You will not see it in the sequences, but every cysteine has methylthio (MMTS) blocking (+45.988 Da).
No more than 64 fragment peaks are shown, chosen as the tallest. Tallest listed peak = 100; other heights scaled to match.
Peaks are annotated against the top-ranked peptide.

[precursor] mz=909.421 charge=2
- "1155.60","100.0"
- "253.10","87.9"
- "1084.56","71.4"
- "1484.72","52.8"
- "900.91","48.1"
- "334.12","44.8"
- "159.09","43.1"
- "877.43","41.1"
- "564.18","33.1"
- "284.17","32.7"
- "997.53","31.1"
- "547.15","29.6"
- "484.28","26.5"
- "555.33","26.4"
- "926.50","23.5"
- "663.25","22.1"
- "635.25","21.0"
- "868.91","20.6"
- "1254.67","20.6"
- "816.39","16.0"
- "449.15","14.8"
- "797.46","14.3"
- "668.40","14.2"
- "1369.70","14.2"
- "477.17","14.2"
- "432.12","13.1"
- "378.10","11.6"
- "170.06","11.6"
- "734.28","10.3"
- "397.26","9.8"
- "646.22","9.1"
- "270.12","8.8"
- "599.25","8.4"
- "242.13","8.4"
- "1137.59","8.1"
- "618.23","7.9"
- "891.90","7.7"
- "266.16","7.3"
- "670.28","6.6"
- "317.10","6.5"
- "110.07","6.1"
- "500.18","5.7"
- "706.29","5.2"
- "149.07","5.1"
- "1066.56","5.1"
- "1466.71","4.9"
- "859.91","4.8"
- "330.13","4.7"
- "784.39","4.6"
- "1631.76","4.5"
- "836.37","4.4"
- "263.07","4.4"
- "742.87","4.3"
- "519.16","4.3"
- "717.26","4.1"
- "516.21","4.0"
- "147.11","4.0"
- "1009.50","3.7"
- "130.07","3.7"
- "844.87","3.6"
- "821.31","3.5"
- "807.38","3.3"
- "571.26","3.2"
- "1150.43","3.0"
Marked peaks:
147.11  y1 +K
284.17  y2 +H
397.26  y3 +L
555.33  y5 +AS
668.40  y6 +I
797.46  y7 +E
926.50  y8 +E
997.53  y9 +A
1084.56  y10 +S
1155.60  y11 +A
1254.67  y12 +V
1369.70  y13 +D
1484.72  y14 +D
742.87  y14++
1631.76  y15 +M[Oxidation]
816.39  y15++
334.12  b2 +WM[Oxidation]
449.15  b3 +D
564.18  b4 +D
663.25  b5 +V
734.28  b6 +A
821.31  b7 +S
1150.43  b10 +AEE
836.37  b15++
266.16  y2-H2O
1066.56  y10-H2O
1137.59  y11-H2O
1466.71  y14-H2O
784.39  y15-CH4SO++
807.38  y15-H2O++
270.12  b2-CH4SO
500.18  b4-CH4SO
599.25  b5-CH4SO
670.28  b6-CH4SO
635.25  a5
706.29  a6
877.43  parent-CH4SO++
900.91  parent-NH3++
263.07  M[Oxidation]D internal
330.13  DDV internal
378.10  M[Oxidation]DD internal
477.17  M[Oxidation]DDV internal
110.07  imm. H
159.09  imm. W
Peptide call: WM[Oxidation]DDVASAEEIASLHK (high)
PTMs: oxidation on M2; Elemental formula: C78H120N20O28S; Cleavages seen: 14 of 15; From protein: F-BAR domain-containing protein (HPBE_LOCUS9834, A0A3P7ZEG5); Residues: 338-353; Protein's organism: Heligmosomoides polygyrus; Precursor neutral mass: 1816.827 Da; Order taken from the database: A12-S13

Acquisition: The sample originates from Heligmosomoides polygyrus bakeri. Sample conditions: material: excretory-secretory products; time: L4 stage (6 days post infection). The protease used was trypsin. Instrument: LTQ Orbitrap Elite.